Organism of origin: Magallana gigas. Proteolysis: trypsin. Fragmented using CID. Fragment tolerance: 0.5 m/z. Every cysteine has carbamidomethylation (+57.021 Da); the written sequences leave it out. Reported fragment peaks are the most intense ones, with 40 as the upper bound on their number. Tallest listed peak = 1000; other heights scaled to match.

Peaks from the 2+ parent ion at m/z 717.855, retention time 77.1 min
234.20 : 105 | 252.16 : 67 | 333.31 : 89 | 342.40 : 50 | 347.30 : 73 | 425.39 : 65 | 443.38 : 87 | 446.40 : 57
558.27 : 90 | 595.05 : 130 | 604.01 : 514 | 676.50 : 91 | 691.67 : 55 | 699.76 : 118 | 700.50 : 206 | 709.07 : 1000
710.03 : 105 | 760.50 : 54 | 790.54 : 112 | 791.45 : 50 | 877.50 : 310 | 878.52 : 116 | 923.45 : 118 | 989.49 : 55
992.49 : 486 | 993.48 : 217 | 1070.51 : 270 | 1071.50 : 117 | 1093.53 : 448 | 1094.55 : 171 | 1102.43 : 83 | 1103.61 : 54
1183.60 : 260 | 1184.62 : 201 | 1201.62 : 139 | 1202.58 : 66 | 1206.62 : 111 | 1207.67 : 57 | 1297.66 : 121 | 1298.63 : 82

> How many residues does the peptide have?
13 amino acid residues.

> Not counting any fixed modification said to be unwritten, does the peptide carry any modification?
Nope.

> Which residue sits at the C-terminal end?
K (lysine).

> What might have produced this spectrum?
IDLTDSNDDIVSK
Confidence: 90%
Lower-ranked matches: none in contention

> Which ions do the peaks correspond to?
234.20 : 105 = y2 | 252.16 : 67 = ? | 333.31 : 89 = y3 | 342.40 : 50 = b3 | 347.30 : 73 = ? | 425.39 : 65 = b4-H2O | 443.38 : 87 = b4 | 446.40 : 57 = y4
558.27 : 90 = b5 | 595.05 : 130 = y11-H2O 2+ | 604.01 : 514 = y11 2+ | 676.50 : 91 = y6 | 691.67 : 55 = ? | 699.76 : 118 = ? | 700.50 : 206 = ? | 709.07 : 1000 = prec-H2O 2+
710.03 : 105 = ? | 760.50 : 54 = ? | 790.54 : 112 = y7 | 791.45 : 50 = y7 iso1 | 877.50 : 310 = y8 | 878.52 : 116 = y8 iso1 | 923.45 : 118 = ? | 989.49 : 55 = b9
992.49 : 486 = y9 | 993.48 : 217 = y9 iso1 | 1070.51 : 270 = ? | 1071.50 : 117 = ? | 1093.53 : 448 = y10 | 1094.55 : 171 = y10 iso1 | 1102.43 : 83 = b10 | 1103.61 : 54 = b10 iso1
1183.60 : 260 = b11-H2O | 1184.62 : 201 = ? | 1201.62 : 139 = b11 | 1202.58 : 66 = b11 iso1 | 1206.62 : 111 = y11 | 1207.67 : 57 = y11 iso1 | 1297.66 : 121 = ? | 1298.63 : 82 = ?

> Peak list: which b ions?
b3, b4, b5, b9, b10 and b11.

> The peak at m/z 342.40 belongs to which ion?
The peak at m/z 342.40 is the ion b3, which here means the first 3 residues (IDL), charge 1+.

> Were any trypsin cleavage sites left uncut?
The peptide contains none.

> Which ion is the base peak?
m/z 709.07 represents prec-H2O 2+, namely the whole peptide after loss of water.